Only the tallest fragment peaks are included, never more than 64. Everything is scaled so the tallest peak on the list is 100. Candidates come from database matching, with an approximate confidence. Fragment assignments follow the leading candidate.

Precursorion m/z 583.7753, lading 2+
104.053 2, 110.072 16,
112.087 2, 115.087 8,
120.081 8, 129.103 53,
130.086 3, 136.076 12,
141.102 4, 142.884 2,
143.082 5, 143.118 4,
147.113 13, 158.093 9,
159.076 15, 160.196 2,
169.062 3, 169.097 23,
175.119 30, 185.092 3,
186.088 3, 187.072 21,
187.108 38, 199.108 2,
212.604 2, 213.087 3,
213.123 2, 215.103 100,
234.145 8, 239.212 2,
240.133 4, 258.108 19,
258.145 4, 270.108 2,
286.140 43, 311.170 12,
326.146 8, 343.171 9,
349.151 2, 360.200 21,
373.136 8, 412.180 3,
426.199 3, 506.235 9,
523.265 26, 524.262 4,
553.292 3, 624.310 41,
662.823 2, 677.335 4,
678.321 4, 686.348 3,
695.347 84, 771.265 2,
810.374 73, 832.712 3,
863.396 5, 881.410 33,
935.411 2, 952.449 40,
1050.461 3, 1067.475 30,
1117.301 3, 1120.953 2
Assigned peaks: 175.119 -> y1, 360.200 -> y3, 523.265 -> y4, 624.310 -> y5, 695.347 -> y6, 810.374 -> y7, 881.410 -> y8, 952.449 -> y9, 1067.475 -> y10, 215.103 -> b2, 286.140 -> b3, 158.093 -> y1-NH3, 343.171 -> y3-NH3, 506.235 -> y4-NH3, 677.335 -> y6-H2O, 678.321 -> y6-NH3, 863.396 -> y8-H2O, 187.108 -> a2, 258.145 -> a3, 115.087 -> internal-AA-CO, 143.082 -> internal-AA, 159.076 -> internal-DA-CO, 186.088 -> internal-GQ, 187.072 -> internal-DA, 258.108 -> internal-DAA, 349.151 -> internal-YGQ, 373.136 -> internal-DAAD, 112.087 -> immonium R-NH3, 136.076 -> immonium Y
Call: VDAADATYGQR
Estimated confidence: firm, 99%
Modified residues: none; Calculated monoisotopic mass: 1165.5364 Da; Mass error: -0.3 ppm; Bond coverage: 9 of 10; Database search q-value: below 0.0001; Observed mass: 1165.536 Da; Stretches of unproven order: G9-Q10

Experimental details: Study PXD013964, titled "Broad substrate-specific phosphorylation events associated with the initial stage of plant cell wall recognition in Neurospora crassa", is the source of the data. Species: Neurospora crassa. Conditions of this sample: strain: FGSC 2489; genotype: wild type; medium: Vogel's salts, pre-grown on 2% sucrose; treatment: D-galacturonic acid + L-rhamnose; dose: 1 mM each; time: 2 minute. The protease here was trypsin. Spectrometer: Q Exactive.